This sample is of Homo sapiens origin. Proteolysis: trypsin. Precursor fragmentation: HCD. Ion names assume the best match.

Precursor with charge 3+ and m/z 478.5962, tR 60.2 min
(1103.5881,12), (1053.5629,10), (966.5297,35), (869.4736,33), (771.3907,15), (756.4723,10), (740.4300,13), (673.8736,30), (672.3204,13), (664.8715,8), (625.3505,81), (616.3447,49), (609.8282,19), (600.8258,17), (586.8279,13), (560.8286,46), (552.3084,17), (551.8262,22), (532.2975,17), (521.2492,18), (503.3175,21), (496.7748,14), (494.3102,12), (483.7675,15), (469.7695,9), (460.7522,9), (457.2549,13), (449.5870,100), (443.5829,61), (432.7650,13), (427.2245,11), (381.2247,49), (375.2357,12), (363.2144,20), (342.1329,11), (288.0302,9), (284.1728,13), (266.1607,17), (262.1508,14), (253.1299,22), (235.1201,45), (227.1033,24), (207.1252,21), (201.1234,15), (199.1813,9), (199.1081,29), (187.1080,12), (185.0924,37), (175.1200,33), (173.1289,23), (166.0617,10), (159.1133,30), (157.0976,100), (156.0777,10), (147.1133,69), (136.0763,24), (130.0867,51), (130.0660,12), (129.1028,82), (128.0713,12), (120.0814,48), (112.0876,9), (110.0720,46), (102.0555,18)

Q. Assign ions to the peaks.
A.
449.5870 → y11+++
157.0976 → a2
129.1028 → y1-H2O
625.3505 → y10++
147.1133 → y1
130.0867 → y1-NH3
381.2247 → y3
616.3447 → y10-H2O++
110.0720 → imm(H)
560.8286 → y9++
185.0924 → b2
673.8736 → y11++
551.8262 → y9-H2O++
503.3175 → y8++
363.2144 → y3-H2O
102.0555 → imm(E)
266.1607 → y2-H2O
284.1728 → y2
494.3102 → y4
342.1329 → int(PED)
1053.5629 → b9
112.0876 → imm(R-NH3)
664.8715 → y11-H2O++

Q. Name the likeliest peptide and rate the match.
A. {"SPEDLERLLPHK": 0.99}